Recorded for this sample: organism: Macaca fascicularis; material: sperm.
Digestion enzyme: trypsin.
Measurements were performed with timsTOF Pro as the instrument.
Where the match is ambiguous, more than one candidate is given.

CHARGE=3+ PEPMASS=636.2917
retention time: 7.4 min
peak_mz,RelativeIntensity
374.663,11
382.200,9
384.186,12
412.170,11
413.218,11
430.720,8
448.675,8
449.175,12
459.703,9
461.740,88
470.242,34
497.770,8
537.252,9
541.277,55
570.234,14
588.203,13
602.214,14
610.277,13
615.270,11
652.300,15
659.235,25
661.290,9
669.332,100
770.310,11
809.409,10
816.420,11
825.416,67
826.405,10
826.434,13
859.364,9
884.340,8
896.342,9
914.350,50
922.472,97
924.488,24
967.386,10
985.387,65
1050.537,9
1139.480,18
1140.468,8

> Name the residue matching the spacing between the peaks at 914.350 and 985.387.
That is a gap of 71.037, so it matches alanine (A) (residue mass 71.037).

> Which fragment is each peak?
413.218: y3 +THR; 470.242: y4 +G; 541.277: y5 +A; 669.332: y6 +Q; 825.416: y8 +GV; 922.472: y9 +P; 461.740: y9++; 1050.537: y11 +GA; 384.186: b4; 610.277: b6 +PE; 770.310: b7 +C(+57.02); 914.350: b9 +SG; 985.387: b10 +A; 1139.480: b12 +PG; 652.300: y6-NH3; 896.342: b9-H2O; 967.386: b10-H2O; 602.214: internal-PEC(+57.02)SGA

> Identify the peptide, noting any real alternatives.
TPQGPEC(+57.02)SGAPGVQAGTHR, probability 95%

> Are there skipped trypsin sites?
None.

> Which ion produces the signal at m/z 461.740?
The peak at m/z 461.740 is assigned to y9++, which represents the last 9 residues (PGVQAGTHR), charge 2+.

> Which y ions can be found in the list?
y3, y4, y5, y6, y8, y9 and y11.

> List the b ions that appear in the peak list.
b4, b6, b7, b9, b10 and b12.